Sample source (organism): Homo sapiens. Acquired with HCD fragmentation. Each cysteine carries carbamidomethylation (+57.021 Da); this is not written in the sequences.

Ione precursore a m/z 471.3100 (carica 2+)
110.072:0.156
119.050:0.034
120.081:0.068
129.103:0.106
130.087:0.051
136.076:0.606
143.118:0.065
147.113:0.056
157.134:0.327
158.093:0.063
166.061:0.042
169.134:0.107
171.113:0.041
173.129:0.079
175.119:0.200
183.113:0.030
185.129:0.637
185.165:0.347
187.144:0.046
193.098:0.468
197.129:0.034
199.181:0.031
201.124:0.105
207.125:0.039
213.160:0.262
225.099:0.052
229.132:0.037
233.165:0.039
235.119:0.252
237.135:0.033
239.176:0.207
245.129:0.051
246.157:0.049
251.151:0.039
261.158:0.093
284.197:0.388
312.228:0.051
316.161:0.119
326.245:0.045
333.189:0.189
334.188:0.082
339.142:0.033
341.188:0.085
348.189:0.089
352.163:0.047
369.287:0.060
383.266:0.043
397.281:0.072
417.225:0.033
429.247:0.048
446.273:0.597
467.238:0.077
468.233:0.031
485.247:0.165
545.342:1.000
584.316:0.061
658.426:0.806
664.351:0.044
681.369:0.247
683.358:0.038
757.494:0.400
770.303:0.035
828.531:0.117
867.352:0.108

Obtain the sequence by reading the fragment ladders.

Charge 2+ and m/z 471.3100 put the neutral mass of the precursor at 940.605 Da.

Reading the y ions from the C-terminus, with water plus a proton (19.018) as the start:
y1 175.119: +156.101 = R
y2 246.157: +71.038 = A
y3 333.189: +87.032 = S
y4 446.273: +113.084 = L/I
y5 545.342: +99.069 = V
y6 658.426: +113.084 = L/I
y7 757.494: +99.068 = V
y8 828.531: +71.037 = A
From the last y ion to the intact peptide (MH+): 113.08 = L/I

b series from the N-terminal end, starting value H+ (1.007):
b2 185.129: +184.122 = a gap, perhaps A + L/I
b3 284.197: +99.068 = V
b4 397.281: +113.084 = L/I

The match is the peptide LAVLVISAR. Its calculated mass is 940.607 Da. The mass differences alone cannot distinguish L from I.

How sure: firm, 99%
Peak identities: 143.118 AV-CO internal | 157.134 a2+ | 158.093 y1-NH3+ | 171.113 AV internal | 173.129 IS-CO internal | 175.119 y1+ | 183.113 IS-H2O internal | 185.129 b2+ | 185.165 VL-CO internal | 201.124 IS internal | 213.160 VL internal | 229.132 y2-NH3+ | 246.157 y2+ | 284.197 b3+ | 312.228 VLV internal | 316.161 y3-NH3+ | 326.245 LVI internal | 333.189 y3+ | 369.287 a4+ | 383.266 AVLV internal | 397.281 b4+ | 429.247 y4-NH3+ | 446.273 y4+ | 545.342 y5+ | 658.426 y6+ | 757.494 y7+ | 828.531 y8+